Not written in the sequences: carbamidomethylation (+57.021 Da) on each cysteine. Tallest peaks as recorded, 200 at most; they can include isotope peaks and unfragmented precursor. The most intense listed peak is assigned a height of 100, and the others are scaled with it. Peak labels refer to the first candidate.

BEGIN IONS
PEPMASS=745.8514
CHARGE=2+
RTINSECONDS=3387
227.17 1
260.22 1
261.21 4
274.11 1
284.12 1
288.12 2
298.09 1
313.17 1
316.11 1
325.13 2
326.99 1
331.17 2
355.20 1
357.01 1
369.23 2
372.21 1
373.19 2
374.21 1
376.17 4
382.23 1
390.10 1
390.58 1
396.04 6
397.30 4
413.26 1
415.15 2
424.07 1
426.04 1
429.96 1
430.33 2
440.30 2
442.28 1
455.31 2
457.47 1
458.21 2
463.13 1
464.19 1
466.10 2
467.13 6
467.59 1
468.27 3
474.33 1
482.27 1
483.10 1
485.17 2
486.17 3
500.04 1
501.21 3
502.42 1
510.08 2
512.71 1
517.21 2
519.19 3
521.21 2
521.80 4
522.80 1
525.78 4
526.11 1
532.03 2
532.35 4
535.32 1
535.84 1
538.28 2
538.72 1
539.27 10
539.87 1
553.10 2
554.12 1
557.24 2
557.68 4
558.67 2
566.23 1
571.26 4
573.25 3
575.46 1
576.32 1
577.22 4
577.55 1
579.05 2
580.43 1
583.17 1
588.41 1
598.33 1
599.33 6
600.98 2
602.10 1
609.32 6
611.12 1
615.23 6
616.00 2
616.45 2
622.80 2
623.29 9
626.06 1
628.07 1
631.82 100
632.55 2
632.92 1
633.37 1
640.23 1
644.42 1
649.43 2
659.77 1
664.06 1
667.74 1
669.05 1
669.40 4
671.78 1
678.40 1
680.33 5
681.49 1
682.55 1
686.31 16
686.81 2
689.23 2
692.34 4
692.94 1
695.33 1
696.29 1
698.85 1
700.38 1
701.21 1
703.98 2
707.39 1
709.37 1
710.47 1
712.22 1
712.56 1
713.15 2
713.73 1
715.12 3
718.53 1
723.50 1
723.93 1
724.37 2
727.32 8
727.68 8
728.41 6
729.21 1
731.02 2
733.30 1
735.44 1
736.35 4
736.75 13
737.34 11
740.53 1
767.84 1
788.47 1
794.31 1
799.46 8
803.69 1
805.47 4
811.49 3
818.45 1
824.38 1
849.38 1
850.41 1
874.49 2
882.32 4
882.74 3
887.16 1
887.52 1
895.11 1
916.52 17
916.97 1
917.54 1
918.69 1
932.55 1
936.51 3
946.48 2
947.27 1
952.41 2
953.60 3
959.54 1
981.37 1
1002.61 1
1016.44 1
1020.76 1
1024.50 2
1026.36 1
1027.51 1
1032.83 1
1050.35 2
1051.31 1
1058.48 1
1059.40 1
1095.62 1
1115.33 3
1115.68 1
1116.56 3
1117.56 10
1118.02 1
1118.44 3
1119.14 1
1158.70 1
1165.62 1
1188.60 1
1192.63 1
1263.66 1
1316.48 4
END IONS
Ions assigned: 376.17 (y3) | 539.27 (y4) | 686.31 (y5) | 799.46 (y6) | 936.51 (y7) | 525.78 (y8(2+)) | 631.82 (y10(2+)) | 692.34 (b6) | 805.47 (b7) | 1316.48 (b11) | 521.21 (y4-18) | 538.28 (b5-17) | 623.29 (y10-18(2+) or y10-17(2+)) | 736.75 (prec-18(2+))
Shortlist:
1. LDPDNHIFYSNR, 0.99
Chemical formula: C66H95N19O21 | Calculated monoisotopic mass: 1489.6950 Da | Error: -4.5 ppm | Matched intensity: 34% | Cleavages seen: 8 of 11 | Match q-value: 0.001 | From protein: Uncharacterized protein (AB1Y20_005325, A0AB34J5M3)

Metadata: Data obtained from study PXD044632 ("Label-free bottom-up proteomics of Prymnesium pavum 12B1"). The sample under study is from Prymnesium parvum. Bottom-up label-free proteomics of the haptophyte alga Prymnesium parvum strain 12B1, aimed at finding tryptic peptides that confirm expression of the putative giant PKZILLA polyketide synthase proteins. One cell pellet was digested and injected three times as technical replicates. Conditions of this sample: strain: 12B1; material: lyophilized cell pellet; extract: tryptic peptides (urea/SDS lysate). The proteins had been digested by trypsin. The measurements used Orbitrap Fusion as the mass spectrometer and CID for fragmentation. Fragment tolerance: 0.5 m/z.